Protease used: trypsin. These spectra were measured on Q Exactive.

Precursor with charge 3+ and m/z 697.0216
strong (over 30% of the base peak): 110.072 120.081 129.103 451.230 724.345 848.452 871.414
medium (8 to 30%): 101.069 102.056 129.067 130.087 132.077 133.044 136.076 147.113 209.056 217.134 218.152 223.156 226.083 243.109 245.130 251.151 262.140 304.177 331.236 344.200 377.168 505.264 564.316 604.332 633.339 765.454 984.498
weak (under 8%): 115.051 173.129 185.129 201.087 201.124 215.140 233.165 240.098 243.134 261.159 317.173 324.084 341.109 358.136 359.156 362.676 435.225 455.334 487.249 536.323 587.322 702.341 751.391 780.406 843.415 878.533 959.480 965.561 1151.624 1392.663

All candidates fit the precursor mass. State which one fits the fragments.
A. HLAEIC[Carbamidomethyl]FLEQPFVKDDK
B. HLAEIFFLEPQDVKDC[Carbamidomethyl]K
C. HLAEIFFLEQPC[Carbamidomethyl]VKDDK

A, peptide HLAEIC[Carbamidomethyl]FLEQPFVKDDK.

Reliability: 0.99
Matched peaks:
102.056  immonium E
110.072  immonium H
120.081  immonium F
129.103  y1-H2O
130.087  y1-NH3
133.044  immonium C(cam)
147.113  y1
185.129  int LA
201.087  int AE
215.140  int EI-CO
217.134  int PF-CO
223.156  a2
233.165  int FL-CO
243.134  int EI
245.130  int PF
251.151  b2
261.159  int FL
262.140  y2
304.177  b3-H2O
344.200  int PFV
359.156  y3-H2O
362.676  b6^2+
377.168  y3
451.230  b4
487.249  y4-H2O
505.264  y4
536.323  a5
564.316  b5
587.322  int PFVKD
604.332  y5
702.341  int PFVKDD
724.345  b6
843.415  a7
848.452  y7
871.414  b7
959.480  y8-NH3
984.498  b8
Another precursor seems to contribute: NQDASISSFILAK, charge 2, m/z 697.37; its peaks: y2 218.152, b2 243.109, y3 331.236, b3 358.136, y7 765.454, y8 878.533, y9 965.561